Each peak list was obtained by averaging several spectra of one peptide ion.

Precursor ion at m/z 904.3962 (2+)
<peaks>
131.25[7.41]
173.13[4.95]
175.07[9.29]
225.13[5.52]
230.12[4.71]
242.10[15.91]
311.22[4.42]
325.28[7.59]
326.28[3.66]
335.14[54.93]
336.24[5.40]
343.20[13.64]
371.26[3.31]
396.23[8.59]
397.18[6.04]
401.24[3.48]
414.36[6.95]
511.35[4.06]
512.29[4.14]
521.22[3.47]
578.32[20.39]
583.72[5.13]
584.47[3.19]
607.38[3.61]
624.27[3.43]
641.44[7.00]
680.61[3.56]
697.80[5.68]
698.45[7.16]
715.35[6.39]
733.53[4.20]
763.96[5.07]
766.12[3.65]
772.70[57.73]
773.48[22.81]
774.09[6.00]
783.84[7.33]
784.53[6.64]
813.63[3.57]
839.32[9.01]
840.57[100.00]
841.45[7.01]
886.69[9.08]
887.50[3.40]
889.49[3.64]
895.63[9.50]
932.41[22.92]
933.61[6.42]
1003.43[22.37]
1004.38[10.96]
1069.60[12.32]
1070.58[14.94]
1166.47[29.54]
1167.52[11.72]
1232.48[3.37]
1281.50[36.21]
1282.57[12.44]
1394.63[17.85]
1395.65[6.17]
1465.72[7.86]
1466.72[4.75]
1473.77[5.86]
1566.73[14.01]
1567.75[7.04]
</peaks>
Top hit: LQTALDYAC[Carbamidomethyl]GHGADC[Carbamidomethyl]R - 99%
Modifications: carbamidomethylation on C9 and carbamidomethylation on C15 | Chemical formula: C73H114N24O26S2 | Calculated mass: 1806.7778 Da | Bond coverage: 12 of 15
Ions assigned: y2 (335.14) | y11 (1281.50) | y10 (1166.47) | y8 (932.41) | y9 (1003.43) | y5 (578.32) | y12 (1394.63) | b2 (242.10) | y14 (1566.73) | b3 (343.20) | y11 isotope (1282.57) | y10 isotope (1167.52) | y9 isotope (1004.38) | parent-H2O++ (895.63) | y1 (175.07) | b4-H2O (396.23) | y13 (1465.72) | b3-H2O (325.28) | y14++ (783.84) | y14 isotope (1567.75) | y11++ (641.44) | b4 (414.36) | y8 isotope (933.61) | y6 (715.35) | y12 isotope (1395.65) | b14 (1473.77) | y12++ (697.80) | b2-NH3 (225.13) | y10++ (583.72) | y13 isotope (1466.72) | y13++ (733.53) | y4 (521.22) | b6-H2O (624.27)

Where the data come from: Taxon: Zea mays. Fragmentation by HCD. Expect fragment mass errors of up to 0.5 m/z.